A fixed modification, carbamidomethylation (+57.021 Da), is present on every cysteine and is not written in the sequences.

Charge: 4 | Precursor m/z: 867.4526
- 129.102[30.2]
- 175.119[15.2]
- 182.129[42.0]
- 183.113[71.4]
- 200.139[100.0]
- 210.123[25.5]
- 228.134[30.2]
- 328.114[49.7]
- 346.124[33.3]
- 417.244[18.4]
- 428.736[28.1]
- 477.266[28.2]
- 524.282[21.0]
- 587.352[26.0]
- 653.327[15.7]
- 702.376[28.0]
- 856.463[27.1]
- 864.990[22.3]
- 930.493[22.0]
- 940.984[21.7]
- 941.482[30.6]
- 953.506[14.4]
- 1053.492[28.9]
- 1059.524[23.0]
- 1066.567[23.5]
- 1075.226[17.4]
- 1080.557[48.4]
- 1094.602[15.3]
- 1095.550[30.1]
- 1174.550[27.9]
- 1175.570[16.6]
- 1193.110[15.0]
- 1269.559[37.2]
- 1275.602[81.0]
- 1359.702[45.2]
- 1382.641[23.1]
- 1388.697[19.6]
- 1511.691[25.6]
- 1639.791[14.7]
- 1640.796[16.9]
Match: QVPFNEVRLPPPPDIKKEISEGDEVEVYSR - 90%
Modified residues: none | Formula: C155H244N40O50 | From protein: RNA-binding protein FXR1 (FXR1, P51114) | Protein positions: 41-70 | Measured neutral mass: 3465.781 Da | Order not shown by the fragments: Q1-V2, P3-P11, P12-D14, I15-K16, S20-E21, G22-V25, V27-S29
Explained peaks:
- 175.12: y1
- 200.14: a2
- 210.12: b2-H2O
- 228.13: b2
- 524.28: y4
- 653.33: y5
- 940.98: y16^2+
- 941.48: y16^2+ 13C
- 1053.49: y9
- 1066.57: b9-NH3
- 1080.56: y28^3+
- 1095.55: y19^2+
- 1269.56: y11
- 1382.64: y12
- 1511.69: y13
- 1639.79: y14
- 1640.80: y14 13C

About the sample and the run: The origin of the sample is Homo sapiens. The sample: clinical group: histologically normal; time: fetal; material: ovary; extract: basic reversed-phase peptide fractionation; method: basic reversed-phase fractionation, LTQ Orbitrap Elite; fraction: 24. Enzyme used for proteolysis: trypsin. Tandem mass spectra were obtained by HCD.